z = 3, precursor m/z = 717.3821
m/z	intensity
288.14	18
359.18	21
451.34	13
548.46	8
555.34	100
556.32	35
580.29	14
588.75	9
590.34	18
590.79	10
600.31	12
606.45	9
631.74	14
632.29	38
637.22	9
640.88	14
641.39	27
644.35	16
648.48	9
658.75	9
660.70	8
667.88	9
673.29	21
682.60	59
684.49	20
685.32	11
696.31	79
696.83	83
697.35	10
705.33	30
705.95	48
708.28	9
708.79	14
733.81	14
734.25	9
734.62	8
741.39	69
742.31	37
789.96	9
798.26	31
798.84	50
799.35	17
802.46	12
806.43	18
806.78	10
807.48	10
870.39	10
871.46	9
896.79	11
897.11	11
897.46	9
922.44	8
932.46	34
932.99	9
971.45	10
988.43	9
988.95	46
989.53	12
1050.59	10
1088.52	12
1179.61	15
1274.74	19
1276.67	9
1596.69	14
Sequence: [+304.2071]-FQLLDEETEGEPVALR
Match confidence: 99%
Mods: a TMTpro tag on the N-terminus | Elemental formula: C89[13C]7H153N21[15N]2O32 | Bond coverage: 11 of 15 | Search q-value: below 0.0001 | Measured neutral mass: 2149.124 Da
Interpreted peaks:
* 288.14 = y(2)
* 359.18 = y(3)
* 555.34 = y(5)
* 556.32 = y(5) 13C
* 580.29 = b(2)
* 606.45 = y(11)-18^2
* 640.88 = b(8)^2
* 673.29 = y(12)^2
* 684.49 = y(6)
* 685.32 = y(6) 13C
* 696.31 = b(9)-18^2
* 705.33 = b(9)^2
* 733.81 = b(10)^2
* 741.39 = y(7)
* 742.31 = y(7) 13C
* 798.84 = b(11)^2
* 806.43 = b(4)
* 870.39 = y(8)
* 932.46 = b(14)^2
* 971.45 = y(9)
* 988.95 = b(15)^2
* 1050.59 = b(6)
* 1179.61 = b(7)

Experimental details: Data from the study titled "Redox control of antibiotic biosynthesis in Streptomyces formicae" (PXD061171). Derived from Streptomyces formicae. Recorded for this sample: material: whole-cell biomass; medium: SFM agar; time: 5 days growth. Peptides were generated by digestion with trypsin. The measurements used Orbitrap Eclipse as the mass spectrometer and CID for fragmentation. Low-resolution MS/MS; allow 0.5 m/z on fragment masses.